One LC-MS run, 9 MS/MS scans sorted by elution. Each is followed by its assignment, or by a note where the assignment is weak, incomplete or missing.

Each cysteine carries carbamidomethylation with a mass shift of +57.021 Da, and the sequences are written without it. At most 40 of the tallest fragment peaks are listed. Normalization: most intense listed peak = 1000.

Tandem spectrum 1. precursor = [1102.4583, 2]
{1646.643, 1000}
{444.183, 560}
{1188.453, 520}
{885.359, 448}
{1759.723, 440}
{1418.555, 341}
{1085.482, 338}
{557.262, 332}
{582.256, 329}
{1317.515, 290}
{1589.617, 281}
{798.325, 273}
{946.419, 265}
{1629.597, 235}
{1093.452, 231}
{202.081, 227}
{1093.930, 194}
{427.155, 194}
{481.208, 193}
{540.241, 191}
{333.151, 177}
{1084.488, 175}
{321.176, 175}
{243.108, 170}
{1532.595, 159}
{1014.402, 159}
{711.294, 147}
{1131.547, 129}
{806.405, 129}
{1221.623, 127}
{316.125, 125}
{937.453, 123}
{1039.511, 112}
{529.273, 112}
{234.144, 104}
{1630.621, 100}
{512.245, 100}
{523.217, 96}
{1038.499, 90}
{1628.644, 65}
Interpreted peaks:
  234.144 y2
  321.176 y3
  481.208 y4
  582.256 y5
  711.294 y6
  798.325 y7
  885.359 y8
  1014.402 y9
  1188.453 y11
  1317.515 y12
  1418.555 y13
  1532.595 y14
  1589.617 y15
  1646.643 y16
  1759.723 y17
  202.081 b2
  316.125 b3
  444.183 b4
  557.262 b5
  1628.644 y16-H2O
  1629.597 y16-NH3
  427.155 b4-NH3
  540.241 b5-NH3
  529.273 a5
  1093.452 precursor-NH3++
  243.108 internal-NQ
Candidates:
  NSNQLGGNTESSESSETCSSK with an M+1 precursor	0.90
Order taken from the database: N1-S2, S20-K21

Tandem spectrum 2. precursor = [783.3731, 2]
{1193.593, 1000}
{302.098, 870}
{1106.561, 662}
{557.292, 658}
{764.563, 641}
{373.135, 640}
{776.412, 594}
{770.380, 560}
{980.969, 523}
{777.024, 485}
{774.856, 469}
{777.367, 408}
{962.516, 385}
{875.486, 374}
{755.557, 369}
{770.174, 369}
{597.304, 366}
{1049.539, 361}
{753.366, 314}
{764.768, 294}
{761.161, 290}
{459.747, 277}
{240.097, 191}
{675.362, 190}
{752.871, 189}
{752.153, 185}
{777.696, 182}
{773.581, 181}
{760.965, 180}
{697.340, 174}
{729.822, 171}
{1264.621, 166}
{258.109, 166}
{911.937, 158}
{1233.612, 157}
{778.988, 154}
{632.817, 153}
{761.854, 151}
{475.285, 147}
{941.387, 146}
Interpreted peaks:
  475.285 y4
  675.362 y6
  776.412 y7
  875.486 y8
  962.516 y9
  1049.539 y10
  1106.561 y11
  1193.593 y12
  597.304 y12++
  1264.621 y13
  632.817 y13++
  697.340 y14++
  302.098 b2
  373.135 b3
  774.856 precursor-NH3++
Candidates:
  [Carbamyl]-EEASGSSVTAEEAKK	0.99
Order taken from the database: A10-E11, E12-K15

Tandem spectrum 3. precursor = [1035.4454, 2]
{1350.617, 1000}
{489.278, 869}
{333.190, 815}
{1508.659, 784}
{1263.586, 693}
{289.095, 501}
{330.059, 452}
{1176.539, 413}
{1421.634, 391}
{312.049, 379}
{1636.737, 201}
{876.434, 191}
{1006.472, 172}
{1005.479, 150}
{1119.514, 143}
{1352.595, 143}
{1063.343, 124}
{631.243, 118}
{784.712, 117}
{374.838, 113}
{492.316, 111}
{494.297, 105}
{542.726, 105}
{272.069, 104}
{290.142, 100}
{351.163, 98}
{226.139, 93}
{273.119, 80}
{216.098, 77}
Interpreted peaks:
  333.190 y2
  489.278 y4
  876.434 y7
  1005.479 y8
  1119.514 y9
  1176.539 y10
  1263.586 y11
  1350.617 y12
  1421.634 y13
  1508.659 y14
  1636.737 y15
  273.119 b3
  216.098 internal-SQ
  289.095 internal-QC
Candidates:
  GSQCQSASSGNECNLGVWK with an M+1 precursor	0.90
Order taken from the database: G1-Q3, C13-L15, G16-V17, W18-K19

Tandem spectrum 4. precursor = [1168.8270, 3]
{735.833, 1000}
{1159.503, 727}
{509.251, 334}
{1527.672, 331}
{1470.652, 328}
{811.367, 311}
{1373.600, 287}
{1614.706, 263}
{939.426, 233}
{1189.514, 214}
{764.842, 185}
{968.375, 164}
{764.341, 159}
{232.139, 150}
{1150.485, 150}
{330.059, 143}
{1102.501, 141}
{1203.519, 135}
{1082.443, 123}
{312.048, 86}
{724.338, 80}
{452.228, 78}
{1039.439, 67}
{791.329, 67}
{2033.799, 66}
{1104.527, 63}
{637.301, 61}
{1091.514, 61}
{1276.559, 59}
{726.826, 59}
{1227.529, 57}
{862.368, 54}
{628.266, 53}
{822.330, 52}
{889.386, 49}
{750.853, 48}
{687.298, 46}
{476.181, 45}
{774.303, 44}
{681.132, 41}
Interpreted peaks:
  232.139 y2
  452.228 y4
  509.251 y5
  637.301 y6
  724.338 y7
  811.367 y8
  939.426 y9
  1102.501 y10
  1189.514 y11
  1276.559 y12
  1373.600 y13
  687.298 y13++
  1470.652 y14
  735.833 y14++
  1527.672 y15
  764.341 y15++
  1614.706 y16
  889.386 y17++
  1159.503 y23++
  822.330 b8
  2033.799 b20
  726.826 y14-H2O++
  1150.485 y23-H2O++
  476.181 b5-NH3
  968.375 b9-NH3
  764.842 y15++ M+1
Candidates:
  QGGYSQSNYNSPGSGQNYSGPPSSYQSSQGGYGR with an M+1 precursor	0.50
  QGGYSQSNYN[Deamidated]SPGSGQNYSGPPSSYQSSQGGYGR	0.20
  QGGYSQSNYNSPGSGQN[Deamidated]YSGPPSSYQSSQGGYGR	0.05
  Q[Deamidated]GGYSQSNYNSPGSGQNYSGPPSSYQSSQGGYGR	0.05

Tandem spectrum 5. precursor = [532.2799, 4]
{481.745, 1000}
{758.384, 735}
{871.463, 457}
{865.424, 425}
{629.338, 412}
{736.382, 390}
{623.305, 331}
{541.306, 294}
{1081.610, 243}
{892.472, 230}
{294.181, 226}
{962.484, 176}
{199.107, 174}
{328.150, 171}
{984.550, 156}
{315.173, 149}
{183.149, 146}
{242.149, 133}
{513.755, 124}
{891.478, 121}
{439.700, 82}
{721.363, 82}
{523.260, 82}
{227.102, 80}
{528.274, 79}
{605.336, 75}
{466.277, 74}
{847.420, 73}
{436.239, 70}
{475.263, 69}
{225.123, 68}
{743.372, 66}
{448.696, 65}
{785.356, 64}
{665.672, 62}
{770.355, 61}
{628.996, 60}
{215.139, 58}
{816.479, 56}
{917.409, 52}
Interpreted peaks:
  466.277 y3
  629.338 y4
  315.173 y4++
  758.384 y5
  871.463 y6
  436.239 y6++
  984.550 y7
  1081.610 y8
  541.306 y8++
  242.149 b2
  225.123 b2-NH3
  513.755 b9-H2O++
Candidates:
  LQAYHTQTTPLIEYYRK with an M+1 precursor	0.45
  LQAYHTQ[Deamidated]TTPLIEYYRK	0.40
The 1 Da shift has two readings: isotope or deamidation.

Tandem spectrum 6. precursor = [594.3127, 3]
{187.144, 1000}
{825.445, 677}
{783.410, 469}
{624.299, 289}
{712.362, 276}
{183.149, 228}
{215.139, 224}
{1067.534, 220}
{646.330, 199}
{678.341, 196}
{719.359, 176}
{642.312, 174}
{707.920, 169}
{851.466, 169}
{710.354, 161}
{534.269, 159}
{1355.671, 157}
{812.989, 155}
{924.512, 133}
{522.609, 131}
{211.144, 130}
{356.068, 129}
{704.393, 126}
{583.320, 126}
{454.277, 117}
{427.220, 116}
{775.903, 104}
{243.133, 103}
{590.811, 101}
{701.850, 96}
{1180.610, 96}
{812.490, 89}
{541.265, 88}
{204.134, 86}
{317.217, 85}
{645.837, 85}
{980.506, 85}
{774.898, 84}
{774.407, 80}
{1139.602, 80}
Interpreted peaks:
  204.134 y2
  317.217 y3
  454.277 y4
  583.320 y5
  712.362 y6
  825.445 y7
  924.512 y8
  1139.602 y10
  1355.671 y12
  678.341 y12++
  783.410 y14++
  522.609 y14+++
  215.139 b2
  774.407 y14-H2O++
  774.898 y14-NH3++
  1180.610 b11-NH3
  187.144 a2
  183.149 internal-IP-CO
  211.144 internal-IP
  243.133 internal-IE
  427.220 internal-PLTD
  642.312 internal-PLTDNT
Candidates:
  TIPLTDNTVIEEHLGK with an M+1 precursor	0.90
Order taken from the database: T1-I2, P3-L4, T5-D6, N7-T8, G15-K16

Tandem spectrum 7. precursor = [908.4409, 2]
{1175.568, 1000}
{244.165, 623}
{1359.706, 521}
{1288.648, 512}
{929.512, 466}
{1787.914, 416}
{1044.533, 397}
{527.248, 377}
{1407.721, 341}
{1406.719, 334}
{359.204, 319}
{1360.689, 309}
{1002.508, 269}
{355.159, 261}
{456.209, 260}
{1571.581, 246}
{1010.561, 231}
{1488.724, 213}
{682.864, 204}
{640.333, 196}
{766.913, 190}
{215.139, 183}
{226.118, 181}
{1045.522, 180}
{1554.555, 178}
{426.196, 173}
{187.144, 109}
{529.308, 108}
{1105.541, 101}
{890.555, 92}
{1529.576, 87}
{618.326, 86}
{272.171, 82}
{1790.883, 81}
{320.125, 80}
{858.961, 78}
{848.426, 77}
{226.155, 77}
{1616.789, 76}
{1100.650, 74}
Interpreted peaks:
  272.171 y2
  359.204 y3
  529.308 y5
  929.512 y9
  1044.533 y10
  1175.568 y11
  1288.648 y12
  1359.706 y13
  1488.724 y14
  1616.789 y15
  456.209 b4
  527.248 b5
  640.333 b6
  848.426 y16-H2O++
  226.118 internal-PQ
  355.159 internal-PQE
  426.196 internal-PQEA
Candidates:
  TPQEAIMDGTEIAVSPR with an M+1 precursor	0.90
Order taken from the database: T1-P2, G9-I12, A13-V14, P16-R17

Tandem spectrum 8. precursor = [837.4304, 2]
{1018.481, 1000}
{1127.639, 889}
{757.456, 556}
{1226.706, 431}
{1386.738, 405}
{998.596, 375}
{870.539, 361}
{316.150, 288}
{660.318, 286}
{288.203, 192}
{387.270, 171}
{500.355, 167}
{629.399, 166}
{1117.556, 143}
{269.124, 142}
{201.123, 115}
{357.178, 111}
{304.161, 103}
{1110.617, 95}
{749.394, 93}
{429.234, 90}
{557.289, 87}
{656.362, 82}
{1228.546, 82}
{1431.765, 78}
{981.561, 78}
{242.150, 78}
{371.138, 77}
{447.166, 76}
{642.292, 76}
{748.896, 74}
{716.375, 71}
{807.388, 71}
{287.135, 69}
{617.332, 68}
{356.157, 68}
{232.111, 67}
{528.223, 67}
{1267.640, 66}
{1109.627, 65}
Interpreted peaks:
  288.203 y2
  387.270 y3
  500.355 y4
  629.399 y5
  757.456 y6
  870.539 y7
  998.596 y8
  1127.639 y9
  1226.706 y10
  1386.738 y11
  287.135 b3
  447.166 b4
  1109.627 y9-H2O
  1110.617 y9-NH3
  748.896 y12-H2O++
  749.394 y12-NH3++
  269.124 b3-H2O
  528.223 b5-H2O
  242.150 internal-QI
  357.178 internal-VEQ
Candidates:
  GTQCVEQIQELVLR with an M+1 precursor	0.90
Order taken from the database: G1-Q3, L13-R14

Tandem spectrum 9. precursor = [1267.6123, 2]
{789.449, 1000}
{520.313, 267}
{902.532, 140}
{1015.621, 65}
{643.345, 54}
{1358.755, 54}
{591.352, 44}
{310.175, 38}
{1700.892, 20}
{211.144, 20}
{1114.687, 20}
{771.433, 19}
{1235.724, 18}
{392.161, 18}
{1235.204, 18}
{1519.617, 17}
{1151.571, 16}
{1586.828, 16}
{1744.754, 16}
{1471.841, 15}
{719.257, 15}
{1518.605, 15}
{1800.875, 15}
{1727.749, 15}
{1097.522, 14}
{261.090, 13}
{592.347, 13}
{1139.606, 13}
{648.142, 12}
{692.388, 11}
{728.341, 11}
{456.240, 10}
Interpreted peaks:
  310.175 y2
  520.313 y4
  591.352 y5
  692.388 y6
  789.449 y7
  902.532 y8
  1015.621 y9
  1114.687 y10
  1358.755 y12
  1471.841 y13
  1700.892 y15
  261.090 b2
  719.257 b6
  1518.605 b13
  1744.754 b15
  771.433 y7-H2O
  1727.749 b15-NH3
  211.144 internal-IP
  643.345 internal-PTAPLY
  1519.617 b13 M+1
Candidates:
  MENQSENNDIDEVIIPTAPLYK with an M+1 precursor	0.85
Order taken from the database: M1-E2, N3-E6, N8-D9, D11-E12, P19-L20, Y21-K22

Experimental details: The sample was taken from Homo sapiens. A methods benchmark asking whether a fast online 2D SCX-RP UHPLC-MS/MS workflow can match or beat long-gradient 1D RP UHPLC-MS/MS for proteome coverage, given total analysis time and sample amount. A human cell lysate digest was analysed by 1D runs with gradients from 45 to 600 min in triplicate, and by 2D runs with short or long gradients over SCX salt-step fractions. The sample: material: cell lysate tryptic digest; method: 1D RP UHPLC-MS/MS, 360 min gradient. The peptides result from digestion with trypsin. The technique used to fragment the peptides was HCD.